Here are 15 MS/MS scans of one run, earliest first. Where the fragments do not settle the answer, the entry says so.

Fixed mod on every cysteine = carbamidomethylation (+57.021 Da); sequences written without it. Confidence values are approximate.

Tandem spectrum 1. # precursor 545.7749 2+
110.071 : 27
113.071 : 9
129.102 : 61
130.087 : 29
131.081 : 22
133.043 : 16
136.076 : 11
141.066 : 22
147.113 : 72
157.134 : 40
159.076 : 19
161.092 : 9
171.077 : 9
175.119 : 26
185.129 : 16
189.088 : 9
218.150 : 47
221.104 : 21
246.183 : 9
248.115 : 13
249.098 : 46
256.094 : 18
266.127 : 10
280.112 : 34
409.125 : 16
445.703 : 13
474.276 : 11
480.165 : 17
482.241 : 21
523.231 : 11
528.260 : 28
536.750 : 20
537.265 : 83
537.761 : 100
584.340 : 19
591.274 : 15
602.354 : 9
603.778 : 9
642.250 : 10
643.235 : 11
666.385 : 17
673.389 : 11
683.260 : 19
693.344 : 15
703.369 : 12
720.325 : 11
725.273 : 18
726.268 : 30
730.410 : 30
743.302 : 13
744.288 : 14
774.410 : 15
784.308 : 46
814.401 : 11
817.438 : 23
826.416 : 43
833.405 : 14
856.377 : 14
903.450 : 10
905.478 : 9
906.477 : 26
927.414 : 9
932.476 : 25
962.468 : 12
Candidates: {"GTDSGAQEVVK": 0.99}
Modifications: none
Monoisotopic mass: 1089.5302 Da
Matched peaks: y1-H2O (129.102) | y1-NH3 (130.087) | a2 (131.081) | b2-H2O (141.066) | y1 (147.113) | b2 (159.076) | y2 (246.183) | b3-H2O (256.094) | parent-NH3^2 (537.265) | y5-H2O (584.340) | y5 (602.354) | y6 (673.389) | y7 (730.410) | y8 (817.438) | b10-NH3 (927.414) | y9 (932.476)

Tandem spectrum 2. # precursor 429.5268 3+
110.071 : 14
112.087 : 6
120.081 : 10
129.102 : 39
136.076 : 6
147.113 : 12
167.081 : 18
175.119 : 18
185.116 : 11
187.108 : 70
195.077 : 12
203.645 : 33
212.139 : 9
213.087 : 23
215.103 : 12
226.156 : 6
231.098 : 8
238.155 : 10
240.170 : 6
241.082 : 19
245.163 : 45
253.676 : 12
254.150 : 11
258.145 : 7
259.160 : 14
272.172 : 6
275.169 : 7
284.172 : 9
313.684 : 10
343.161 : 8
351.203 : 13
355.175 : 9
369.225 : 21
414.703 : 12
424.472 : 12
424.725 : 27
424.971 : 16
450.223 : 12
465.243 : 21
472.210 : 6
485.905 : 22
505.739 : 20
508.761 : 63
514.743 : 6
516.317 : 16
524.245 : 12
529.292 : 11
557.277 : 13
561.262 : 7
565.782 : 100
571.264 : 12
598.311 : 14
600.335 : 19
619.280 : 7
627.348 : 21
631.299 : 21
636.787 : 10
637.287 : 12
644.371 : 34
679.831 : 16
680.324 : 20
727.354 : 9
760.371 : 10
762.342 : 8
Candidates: {"EEEATEWQHK": 0.90}
Modifications: none
Monoisotopic mass: 1285.5575 Da
Matched peaks: imm. H (110.071) | y1-H2O (129.102) | y1 (147.113) | a2 (231.098) | b2-H2O (241.082) | y2 (284.172) | y5-H2O^2 (355.175) | y6^2 (414.703) | y7^2 (450.223) | y8-H2O^2 (505.739) | y8^2 (514.743) | y4 (598.311) | y5 (727.354)

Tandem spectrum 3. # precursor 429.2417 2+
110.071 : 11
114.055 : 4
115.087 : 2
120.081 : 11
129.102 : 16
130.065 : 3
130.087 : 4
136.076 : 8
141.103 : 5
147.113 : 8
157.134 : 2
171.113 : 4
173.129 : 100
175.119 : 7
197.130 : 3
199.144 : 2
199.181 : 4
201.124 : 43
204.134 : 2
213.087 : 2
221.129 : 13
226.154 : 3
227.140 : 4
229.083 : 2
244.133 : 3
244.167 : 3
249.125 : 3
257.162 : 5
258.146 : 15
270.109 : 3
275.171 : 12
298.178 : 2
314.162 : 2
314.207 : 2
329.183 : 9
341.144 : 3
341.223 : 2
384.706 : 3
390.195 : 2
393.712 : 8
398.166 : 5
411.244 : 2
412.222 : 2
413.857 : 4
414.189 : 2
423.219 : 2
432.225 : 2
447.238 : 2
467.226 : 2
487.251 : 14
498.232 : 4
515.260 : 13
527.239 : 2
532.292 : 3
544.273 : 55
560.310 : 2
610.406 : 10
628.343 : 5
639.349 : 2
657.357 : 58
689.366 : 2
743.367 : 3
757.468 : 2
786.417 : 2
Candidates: {"SLIGPDQK": 0.99}
Modifications: none
Monoisotopic mass: 856.4654 Da
Matched peaks: y1-H2O (129.102) | y1-NH3 (130.087) | y1 (147.113) | internal IG (171.113) | a2 (173.129) | b2 (201.124) | internal PD (213.087) | y4^2 (244.133) | y2-H2O (257.162) | y2-NH3 (258.146) | internal GPD (270.109) | y2 (275.171) | b3 (314.207) | y6^2 (329.183) | internal PDQ (341.144) | y3 (390.195) | internal GPDQ (398.166) | y4 (487.251) | y5-NH3 (527.239) | y5 (544.273) | y6-H2O (639.349) | y6 (657.357)

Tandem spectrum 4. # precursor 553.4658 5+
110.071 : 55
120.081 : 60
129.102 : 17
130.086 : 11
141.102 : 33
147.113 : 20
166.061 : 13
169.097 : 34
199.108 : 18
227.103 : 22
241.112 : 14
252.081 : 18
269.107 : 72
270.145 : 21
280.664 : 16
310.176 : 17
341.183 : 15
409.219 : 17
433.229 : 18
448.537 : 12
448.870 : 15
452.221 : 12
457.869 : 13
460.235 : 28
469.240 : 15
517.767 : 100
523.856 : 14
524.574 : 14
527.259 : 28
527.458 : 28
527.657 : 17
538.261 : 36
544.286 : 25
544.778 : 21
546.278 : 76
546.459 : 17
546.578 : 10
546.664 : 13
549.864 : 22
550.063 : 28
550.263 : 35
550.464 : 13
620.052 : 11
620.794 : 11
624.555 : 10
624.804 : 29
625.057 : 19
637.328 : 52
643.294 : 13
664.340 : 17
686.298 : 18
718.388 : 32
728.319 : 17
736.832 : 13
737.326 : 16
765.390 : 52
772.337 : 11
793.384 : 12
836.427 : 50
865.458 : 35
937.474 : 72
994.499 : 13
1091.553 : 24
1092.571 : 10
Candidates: {"MHSSTVEHSHTHLSTPEFGTHLYK": 0.99}
Modifications: none
Monoisotopic mass: 2762.2871 Da
Matched peaks: imm. H (110.071) | imm. F (120.081) | y1-H2O (129.102) | y1-NH3 (130.086) | y1 (147.113) | internal TP (199.108) | internal PE (227.103) | a2 (241.112) | b2 (269.107) | y4^2 (280.664) | y2 (310.176) | y7^2 (433.229) | b12^3 (457.869) | b14^3 (524.574) | y23^5 (527.259) | y23^5+i (527.458) | y23^5+2i (527.657) | y14^3 (544.286) | y9^2 (546.278) | parent-H2O^5 (549.864) | parent-NH3^5 (550.063) | parent-NH3^5+i (550.263) | parent-NH3^5+2i (550.464) | b6 (643.294) | b12^2 (686.298) | y6 (718.388) | y13^2 (765.390) | b7 (772.337) | y7 (865.458) | y8 (994.499) | y9 (1091.553)
Likely co-fragmented peptide: APTAQVESFR, charge 2, m/z 553.29; its peaks: b2 (169.097) | b3 (270.145) | b4 (341.183) | y3 (409.219) | b5 (469.240) | y4 (538.261) | y5 (637.328) | y7 (836.427) | y8 (937.474)

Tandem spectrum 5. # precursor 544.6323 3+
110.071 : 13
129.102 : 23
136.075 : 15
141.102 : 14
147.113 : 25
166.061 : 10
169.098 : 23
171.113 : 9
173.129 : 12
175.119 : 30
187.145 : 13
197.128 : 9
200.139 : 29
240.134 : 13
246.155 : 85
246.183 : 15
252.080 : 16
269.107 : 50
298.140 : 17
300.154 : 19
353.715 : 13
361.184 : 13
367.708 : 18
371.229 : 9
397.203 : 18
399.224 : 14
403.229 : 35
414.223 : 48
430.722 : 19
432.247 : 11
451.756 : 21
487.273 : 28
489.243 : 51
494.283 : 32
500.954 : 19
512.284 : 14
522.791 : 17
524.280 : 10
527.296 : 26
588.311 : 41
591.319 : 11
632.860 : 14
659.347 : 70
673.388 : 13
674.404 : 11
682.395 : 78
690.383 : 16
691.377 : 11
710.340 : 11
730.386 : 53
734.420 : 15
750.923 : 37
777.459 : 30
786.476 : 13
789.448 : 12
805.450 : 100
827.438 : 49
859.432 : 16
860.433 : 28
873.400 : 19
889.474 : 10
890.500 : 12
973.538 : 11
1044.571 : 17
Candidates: {"MHVRPLAPAAVQDAR": 0.99}
Modifications: none
Monoisotopic mass: 1630.8726 Da
Matched peaks: imm. H (110.071) | internal AP-CO (141.102) | internal AP (169.098) | internal AV (171.113) | y1 (175.119) | internal APA (240.134) | y2 (246.155) | b2 (269.107) | y3 (361.184) | b6^2 (367.708) | b7^2 (403.229) | y8^2 (414.223) | b8^2 (451.756) | b9^2 (487.273) | y4 (489.243) | y14^3 (500.954) | b10^2 (522.791) | b4 (524.280) | y5 (588.311) | y12^2 (632.860) | y6 (659.347) | y13-H2O^2 (673.388) | y13^2 (682.395) | y7 (730.386) | b6 (734.420) | y14^2 (750.923) | a7 (777.459) | b7 (805.450) | y8 (827.438) | b9 (973.538) | b10 (1044.571)

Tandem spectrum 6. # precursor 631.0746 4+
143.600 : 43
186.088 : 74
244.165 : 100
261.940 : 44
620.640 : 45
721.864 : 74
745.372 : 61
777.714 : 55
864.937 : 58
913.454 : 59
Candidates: {"ANLLHFPSAQEEDKERPDVTPK": 0.60, "something else": 0.40}
Matched peaks: b2 (186.088) | y2 (244.165) | y12^2 (721.864) | y15^2 (864.937) | y16^2 (913.454)

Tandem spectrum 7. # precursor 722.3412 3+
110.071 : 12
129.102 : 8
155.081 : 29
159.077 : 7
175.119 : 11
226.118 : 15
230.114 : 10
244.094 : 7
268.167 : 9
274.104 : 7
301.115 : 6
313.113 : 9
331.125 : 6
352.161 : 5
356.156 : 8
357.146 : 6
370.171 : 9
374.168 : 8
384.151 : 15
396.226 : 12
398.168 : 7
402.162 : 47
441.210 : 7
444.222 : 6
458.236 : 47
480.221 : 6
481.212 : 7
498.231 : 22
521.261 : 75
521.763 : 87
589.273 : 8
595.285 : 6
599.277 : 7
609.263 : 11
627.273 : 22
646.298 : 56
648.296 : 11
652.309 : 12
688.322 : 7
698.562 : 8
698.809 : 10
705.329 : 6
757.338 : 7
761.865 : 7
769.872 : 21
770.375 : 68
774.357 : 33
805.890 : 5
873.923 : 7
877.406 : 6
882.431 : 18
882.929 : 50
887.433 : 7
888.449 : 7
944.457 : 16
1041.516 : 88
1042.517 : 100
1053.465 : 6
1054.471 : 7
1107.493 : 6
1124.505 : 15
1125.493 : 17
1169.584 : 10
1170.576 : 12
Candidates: {"GDTGAPGAPGSQGAPGLQGMPGER": 0.99}
Modifications: none
Monoisotopic mass: 2163.9967 Da
Matched peaks: internal PG (155.081) | internal TG (159.077) | y1 (175.119) | internal GAP (226.118) | internal TGA (230.114) | internal PGL (268.167) | b3 (274.104) | b4-H2O (313.113) | b4 (331.125) | internal PGSQ (370.171) | a5 (374.168) | b5-H2O (384.151) | internal PGLQ (396.226) | b5 (402.162) | y4-NH3 (441.210) | y8^2 (444.222) | y4 (458.236) | internal PGSQGA (498.231) | y10^2 (521.261) | y10^2+i (521.763) | y5 (589.273) | a8 (599.277) | b8-H2O (609.263) | b8 (627.273) | y6 (646.298) | y16^2 (769.872) | y7 (774.357) | y19-NH3^2 (873.923) | y19^2 (882.431) | y8 (887.433) | y9 (944.457) | y10 (1041.516) | y10+i (1042.517) | b13 (1053.465) | b13+i (1054.471) | b14 (1124.505) | y12 (1169.584)

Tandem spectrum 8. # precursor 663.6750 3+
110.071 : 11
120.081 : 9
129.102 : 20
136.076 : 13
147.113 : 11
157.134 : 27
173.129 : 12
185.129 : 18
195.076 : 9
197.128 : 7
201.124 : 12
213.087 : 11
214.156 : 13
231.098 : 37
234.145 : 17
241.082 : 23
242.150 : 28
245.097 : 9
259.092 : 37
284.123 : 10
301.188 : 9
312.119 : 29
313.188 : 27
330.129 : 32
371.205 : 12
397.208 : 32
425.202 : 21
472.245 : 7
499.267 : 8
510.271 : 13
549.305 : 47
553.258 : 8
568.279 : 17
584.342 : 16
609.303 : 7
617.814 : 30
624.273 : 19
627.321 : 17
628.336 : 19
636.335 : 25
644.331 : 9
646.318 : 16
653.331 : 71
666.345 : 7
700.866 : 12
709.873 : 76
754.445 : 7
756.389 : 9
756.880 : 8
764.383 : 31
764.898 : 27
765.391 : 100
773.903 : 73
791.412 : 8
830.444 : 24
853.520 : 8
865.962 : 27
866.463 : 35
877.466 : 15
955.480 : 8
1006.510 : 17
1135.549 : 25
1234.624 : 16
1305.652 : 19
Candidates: {"EEAIQLAVEELHQQHSK": 0.99}
Modifications: none
Monoisotopic mass: 1987.9963 Da
Matched peaks: imm. H (110.071) | y1-H2O (129.102) | y1 (147.113) | internal AI-CO (157.134) | internal AI (185.129) | internal IQ-CO (214.156) | a2 (231.098) | y2 (234.145) | b2-H2O (241.082) | internal IQ (242.150) | b2 (259.092) | b3-H2O (312.119) | internal AIQ (313.188) | b3 (330.129) | y3 (371.205) | b4-H2O (425.202) | y4 (499.267) | b5-H2O (553.258) | y9^2 (568.279) | y10^2 (617.814) | y5 (627.321) | y11-H2O^2 (644.331) | y11^2 (653.331) | b6-H2O (666.345) | y12-H2O^2 (700.866) | y12^2 (709.873) | y6 (764.383) | y13-H2O^2 (764.898) | y13-NH3^2 (765.391) | y13^2 (773.903) | y14^2 (830.444) | y15^2 (865.962) | y15^2+i (866.463) | y7 (877.466) | y8 (1006.510) | y9 (1135.549) | y10 (1234.624) | y11 (1305.652)

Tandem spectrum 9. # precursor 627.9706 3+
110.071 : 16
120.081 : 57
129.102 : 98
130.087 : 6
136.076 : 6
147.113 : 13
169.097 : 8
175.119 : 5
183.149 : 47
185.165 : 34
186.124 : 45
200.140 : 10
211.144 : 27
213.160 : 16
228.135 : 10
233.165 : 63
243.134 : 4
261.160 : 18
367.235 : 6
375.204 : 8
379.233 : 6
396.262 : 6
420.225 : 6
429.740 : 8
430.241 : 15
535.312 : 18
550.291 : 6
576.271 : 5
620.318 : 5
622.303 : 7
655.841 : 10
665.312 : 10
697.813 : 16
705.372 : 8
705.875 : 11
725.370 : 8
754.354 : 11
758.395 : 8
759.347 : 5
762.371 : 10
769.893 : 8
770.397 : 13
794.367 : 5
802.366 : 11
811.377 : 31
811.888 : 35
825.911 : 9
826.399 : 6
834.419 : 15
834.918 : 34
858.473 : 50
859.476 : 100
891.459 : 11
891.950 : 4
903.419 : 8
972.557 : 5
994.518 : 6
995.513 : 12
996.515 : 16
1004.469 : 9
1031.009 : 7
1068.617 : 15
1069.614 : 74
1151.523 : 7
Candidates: {"FINLNEFTTHGSGESTK": 0.99}
Modifications: none
Monoisotopic mass: 1880.8905 Da
Matched peaks: imm. H (110.071) | imm. F (120.081) | y1-H2O (129.102) | y1-NH3 (130.087) | y1 (147.113) | a2 (233.165) | b2 (261.160) | b3 (375.204) | y11^2 (576.271) | y7 (665.312) | y13^2 (697.813) | y14^2 (754.354) | y8 (802.366) | y15^2 (811.377) | y9 (903.419) | y10 (1004.469) | y11 (1151.523)

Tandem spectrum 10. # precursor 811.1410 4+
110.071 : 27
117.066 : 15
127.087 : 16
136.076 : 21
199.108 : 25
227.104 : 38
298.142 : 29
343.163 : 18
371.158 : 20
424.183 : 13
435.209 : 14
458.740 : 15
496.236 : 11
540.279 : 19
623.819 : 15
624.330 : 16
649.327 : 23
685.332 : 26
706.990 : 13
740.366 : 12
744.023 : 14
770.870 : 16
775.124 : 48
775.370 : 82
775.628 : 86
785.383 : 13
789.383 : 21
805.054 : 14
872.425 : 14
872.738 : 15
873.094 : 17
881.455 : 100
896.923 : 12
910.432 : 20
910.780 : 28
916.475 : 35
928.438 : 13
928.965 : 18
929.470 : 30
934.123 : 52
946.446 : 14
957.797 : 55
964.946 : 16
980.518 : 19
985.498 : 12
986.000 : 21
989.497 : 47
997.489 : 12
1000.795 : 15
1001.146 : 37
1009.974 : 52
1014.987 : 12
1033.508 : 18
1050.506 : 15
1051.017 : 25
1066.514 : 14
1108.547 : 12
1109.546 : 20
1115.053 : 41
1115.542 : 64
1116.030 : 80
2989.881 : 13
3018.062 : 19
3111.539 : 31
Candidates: {"SGPEAALYSHPLPESCLGEHEVPVPSYYR": 0.99}
Modifications: only the fixed ones
Monoisotopic mass: 3240.5186 Da
Matched peaks: imm. H (110.071) | a2 (117.066) | imm. Y (136.076) | internal PEA (298.142) | y5^2 (343.163) | b4 (371.158) | b5-H2O (424.183) | y10^2 (623.819) | y5 (685.332) | y27^4 (775.124) | y27^4+i (775.370) | y27^4+2i (775.628) | b8 (789.383) | y22^3 (872.738) | y7 (881.455) | y15^2 (896.923) | y23^3 (910.432) | y24^3 (934.123) | y25^3 (957.797) | y8 (980.518) | y26^3 (1000.795) | y17^2 (1009.974) | y18^2 (1066.514) | y9 (1109.546) | y19^2 (1115.053)

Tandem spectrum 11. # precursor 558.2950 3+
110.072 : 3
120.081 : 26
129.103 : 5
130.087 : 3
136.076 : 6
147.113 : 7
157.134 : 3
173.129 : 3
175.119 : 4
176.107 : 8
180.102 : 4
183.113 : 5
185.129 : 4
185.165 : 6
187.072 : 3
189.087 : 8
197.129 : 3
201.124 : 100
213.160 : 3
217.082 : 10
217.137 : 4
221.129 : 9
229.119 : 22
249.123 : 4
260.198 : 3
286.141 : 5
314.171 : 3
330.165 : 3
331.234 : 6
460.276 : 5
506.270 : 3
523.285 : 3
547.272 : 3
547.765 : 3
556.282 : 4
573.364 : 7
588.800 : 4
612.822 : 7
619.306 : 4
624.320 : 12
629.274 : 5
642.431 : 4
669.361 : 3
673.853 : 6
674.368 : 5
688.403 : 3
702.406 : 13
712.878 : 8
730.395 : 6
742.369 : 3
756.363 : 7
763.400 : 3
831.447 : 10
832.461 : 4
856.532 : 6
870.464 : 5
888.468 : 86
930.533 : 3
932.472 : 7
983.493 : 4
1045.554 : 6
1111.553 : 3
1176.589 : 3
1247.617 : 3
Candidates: {"FTSLLQNLHSDLER": 0.99}
Modifications: none
Monoisotopic mass: 1671.8580 Da
Matched peaks: imm. H (110.072) | imm. F (120.081) | y1 (175.119) | a2 (221.129) | b2 (249.123) | y9-H2O^2 (547.272) | y9-NH3^2 (547.765) | y9^2 (556.282) | y10^2 (612.822) | y5 (619.306) | y11^2 (669.361) | y12^2 (712.878) | y6 (756.363) | y13^2 (763.400) | y8 (983.493) | y9 (1111.553)
Likely co-fragmented peptide: SELVAMLEEEELRK, charge 3, m/z 559.29; its peaks: y1 (147.113) | b2 (217.082) | b3 (330.165) | y7 (932.472) | y8 (1045.554) | y9 (1176.589)

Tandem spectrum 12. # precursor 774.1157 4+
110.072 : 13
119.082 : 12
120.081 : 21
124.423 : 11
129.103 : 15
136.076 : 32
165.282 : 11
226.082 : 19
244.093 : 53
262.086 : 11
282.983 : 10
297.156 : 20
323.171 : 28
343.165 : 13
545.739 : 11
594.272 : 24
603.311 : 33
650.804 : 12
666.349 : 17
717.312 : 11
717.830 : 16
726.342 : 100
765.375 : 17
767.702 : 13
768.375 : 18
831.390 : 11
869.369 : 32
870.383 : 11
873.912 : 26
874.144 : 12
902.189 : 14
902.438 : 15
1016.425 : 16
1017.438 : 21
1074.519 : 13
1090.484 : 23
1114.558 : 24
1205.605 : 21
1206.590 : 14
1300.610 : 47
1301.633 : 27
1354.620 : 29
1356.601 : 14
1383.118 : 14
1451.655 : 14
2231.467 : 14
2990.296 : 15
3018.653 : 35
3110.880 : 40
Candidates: {"ENVPEDSRPSTGYPLPPQIFNECQYR": 0.90}
Modifications: only the fixed ones
Monoisotopic mass: 3092.4298 Da
Matched peaks: imm. F (120.081) | imm. Y (136.076) | b2-H2O (226.082) | b2 (244.093) | internal PPQ (323.171) | b3 (343.165) | y11-NH3^2 (717.830) | y11^2 (726.342) | y6 (869.369) | y7 (1016.425) | y20^2 (1205.605) | y10 (1354.620) | y11 (1451.655)

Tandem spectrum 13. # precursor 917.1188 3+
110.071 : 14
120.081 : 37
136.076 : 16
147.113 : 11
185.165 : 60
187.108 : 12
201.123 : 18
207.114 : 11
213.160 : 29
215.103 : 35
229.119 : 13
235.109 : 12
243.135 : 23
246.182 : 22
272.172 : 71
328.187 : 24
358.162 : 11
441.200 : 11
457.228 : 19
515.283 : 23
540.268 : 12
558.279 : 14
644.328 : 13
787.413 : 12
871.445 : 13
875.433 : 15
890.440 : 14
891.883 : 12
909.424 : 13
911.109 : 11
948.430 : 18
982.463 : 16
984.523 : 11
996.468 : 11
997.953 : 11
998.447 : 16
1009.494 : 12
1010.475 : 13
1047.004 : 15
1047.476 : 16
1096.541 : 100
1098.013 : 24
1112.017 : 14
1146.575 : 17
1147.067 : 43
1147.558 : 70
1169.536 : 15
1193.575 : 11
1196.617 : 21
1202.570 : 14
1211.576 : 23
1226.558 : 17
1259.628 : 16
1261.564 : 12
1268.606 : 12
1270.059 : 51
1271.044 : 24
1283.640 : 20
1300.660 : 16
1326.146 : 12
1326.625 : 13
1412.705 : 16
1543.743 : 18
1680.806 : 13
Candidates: {"VDLETPSLDVHMESPDINIEGPDVK": 0.99}
Modifications: none
Monoisotopic mass: 2748.3164 Da
Matched peaks: imm. H (110.071) | y1 (147.113) | a2 (187.108) | b2 (215.103) | y2 (246.182) | b3 (328.187) | internal DLE (358.162) | b4 (457.228) | y5 (515.283) | b5-H2O (540.268) | b5 (558.279) | y6 (644.328) | y8 (871.445) | y16^2 (890.440) | parent-H2O^3 (911.109) | y9 (984.523) | y20^2 (1096.541) | y21^2 (1147.067) | y21^2+i (1147.558) | y11 (1196.617) | y22-H2O^2 (1202.570) | y22^2 (1211.576) | y23-NH3^2 (1259.628) | y12 (1283.640) | y13 (1412.705) | y14 (1543.743) | y15 (1680.806)

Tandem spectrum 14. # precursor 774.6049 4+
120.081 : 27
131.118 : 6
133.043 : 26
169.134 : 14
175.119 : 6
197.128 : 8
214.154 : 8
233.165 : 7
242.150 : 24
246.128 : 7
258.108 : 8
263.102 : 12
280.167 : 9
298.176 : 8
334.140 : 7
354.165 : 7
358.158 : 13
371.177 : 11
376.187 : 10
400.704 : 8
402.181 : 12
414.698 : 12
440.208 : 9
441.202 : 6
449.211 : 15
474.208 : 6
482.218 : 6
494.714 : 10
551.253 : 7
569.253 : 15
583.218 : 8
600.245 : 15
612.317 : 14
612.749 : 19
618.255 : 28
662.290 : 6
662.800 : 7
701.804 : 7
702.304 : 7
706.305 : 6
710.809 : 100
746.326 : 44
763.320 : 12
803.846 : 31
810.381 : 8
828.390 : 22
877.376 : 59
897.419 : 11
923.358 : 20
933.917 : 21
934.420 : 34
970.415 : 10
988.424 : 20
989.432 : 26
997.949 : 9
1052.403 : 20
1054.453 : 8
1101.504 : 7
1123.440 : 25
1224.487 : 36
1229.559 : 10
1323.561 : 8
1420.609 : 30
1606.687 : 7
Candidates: {"QELSCPLCLQLFDAPVTAECGHSFCR": 0.99}
Modifications: only the fixed ones
Monoisotopic mass: 3094.3769 Da
Matched peaks: imm. F (120.081) | imm. C(cam) (133.043) | internal PV-CO (169.134) | y1 (175.119) | internal PV (197.128) | internal LQ-CO (214.154) | internal LQ (242.150) | b2 (258.108) | internal FD (263.102) | internal PVT-H2O (280.167) | internal PVT (298.176) | internal FDA (334.140) | b3-NH3 (354.165) | internal CPL (371.177) | internal LFD (376.187) | internal CLQ (402.181) | b4-H2O (440.208) | b4-NH3 (441.202) | y12^3 (474.208) | y3 (482.218) | y4 (569.253) | b5-H2O (600.245) | internal PLCLQ (612.317) | y10^2 (612.749) | b5 (618.255) | y11^2 (662.290) | y12-H2O^2 (701.804) | y12-H2O^2+i (702.304) | y5 (706.305) | y12^2 (710.809) | y13^2 (746.326) | y14^2 (803.846) | b7-H2O (810.381) | b7 (828.390) | y15^2 (877.376) | y7 (923.358) | y16^2 (933.917) | y16^2+i (934.420) | b8-H2O (970.415) | b8 (988.424) | y17-NH3^2 (989.432) | y17^2 (997.949) | y8 (1052.403) | b9 (1101.504) | y9 (1123.440) | y10 (1224.487) | b10 (1229.559) | y11 (1323.561) | y12 (1420.609) | y14 (1606.687)

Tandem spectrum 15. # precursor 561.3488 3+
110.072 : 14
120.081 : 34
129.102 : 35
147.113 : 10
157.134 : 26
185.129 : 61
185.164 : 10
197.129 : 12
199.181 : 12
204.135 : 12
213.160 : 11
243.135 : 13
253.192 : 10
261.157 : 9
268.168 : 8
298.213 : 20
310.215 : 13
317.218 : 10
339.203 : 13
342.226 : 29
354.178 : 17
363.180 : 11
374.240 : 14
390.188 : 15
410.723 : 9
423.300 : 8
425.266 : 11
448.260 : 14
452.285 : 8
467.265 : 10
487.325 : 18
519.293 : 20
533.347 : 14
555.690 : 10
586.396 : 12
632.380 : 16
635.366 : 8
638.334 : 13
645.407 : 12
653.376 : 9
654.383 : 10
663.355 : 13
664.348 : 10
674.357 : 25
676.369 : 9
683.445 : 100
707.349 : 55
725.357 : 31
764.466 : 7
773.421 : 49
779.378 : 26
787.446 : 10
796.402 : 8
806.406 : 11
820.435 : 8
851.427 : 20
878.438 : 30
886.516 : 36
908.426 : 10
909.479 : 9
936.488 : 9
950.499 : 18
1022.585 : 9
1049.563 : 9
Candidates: {"VKDSMLVLLPVLLNK": 0.99}
Modifications: none
Monoisotopic mass: 1681.0212 Da
Matched peaks: y1-H2O (129.102) | y1 (147.113) | y2 (261.157) | internal LPV (310.215) | y6^2 (342.226) | y3 (374.240) | internal VLLP (423.300) | y4 (487.325) | y5 (586.396) | b6 (674.357) | y6 (683.445) | b7 (773.421) | b8 (886.516)

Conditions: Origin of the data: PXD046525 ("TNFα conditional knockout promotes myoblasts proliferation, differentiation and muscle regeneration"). Species sampled: Mus musculus. Nuclear/cytoplasmic protein kit extraction, sonication, acetone precipitation, trypsin digestion, DTT/IAA; nanoLC (EASY-nLC 1200, 25 cm C18, 90 min gradient) on Orbitrap Exploris 480 with FAIMS (-45/-65 V), DDA top-25 HCD. Experimental condition: material: primary myoblasts; genotype: floxed control (Tnf flox); time: 2 days differentiation; extract: nuclear protein fraction. The protease here was trypsin. Instrument used: Orbitrap Exploris 480. Fragmentation used: HCD.